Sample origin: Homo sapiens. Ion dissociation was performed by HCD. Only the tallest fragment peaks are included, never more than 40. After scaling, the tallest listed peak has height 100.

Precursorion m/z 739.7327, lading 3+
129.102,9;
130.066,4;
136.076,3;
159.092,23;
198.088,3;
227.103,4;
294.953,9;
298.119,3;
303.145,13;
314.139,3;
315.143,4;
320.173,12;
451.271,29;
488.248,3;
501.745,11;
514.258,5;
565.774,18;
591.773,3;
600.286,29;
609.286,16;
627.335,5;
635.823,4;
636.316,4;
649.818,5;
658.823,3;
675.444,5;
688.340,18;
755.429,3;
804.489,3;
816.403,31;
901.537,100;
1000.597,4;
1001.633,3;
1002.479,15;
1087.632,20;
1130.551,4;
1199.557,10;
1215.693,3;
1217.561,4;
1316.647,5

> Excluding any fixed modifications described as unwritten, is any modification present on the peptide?
No modifications to list.

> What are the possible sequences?
YRPVGDQWQSVPESTVLKK - 99%

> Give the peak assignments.
675.444: y6
804.489: y7
901.537: y8
451.271: y8++
1000.597: y9
1087.632: y10
1215.693: y11
320.173: b2
688.340: b6
816.403: b7
1002.479: b8
501.745: b8++
1130.551: b9
565.774: b9++
1217.561: b10
609.286: b10++
1316.647: b11
658.823: b11++
129.102: y1-H2O
303.145: b2-NH3
1199.557: b10-H2O
600.286: b10-H2O++
649.818: b11-H2O++
227.103: PE internal
315.143: QW internal
627.335: PESTVL internal
136.076: Y immonium
159.092: W immonium

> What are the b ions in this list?
b2, b6, b7, b8, b9, b10 and b11.

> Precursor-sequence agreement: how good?
The calculated value is m/z 739.7269, and the resulting error is +7.8 ppm.

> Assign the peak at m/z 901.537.
The signal at m/z 901.537 corresponds to y8, namely the last 8 residues (PESTVLKK), charge 1+.

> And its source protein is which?
tRNA (guanine-N(7)-)-methyltransferase non-catalytic subunit WDR4 (WDR4, P57081), residues 317 to 335.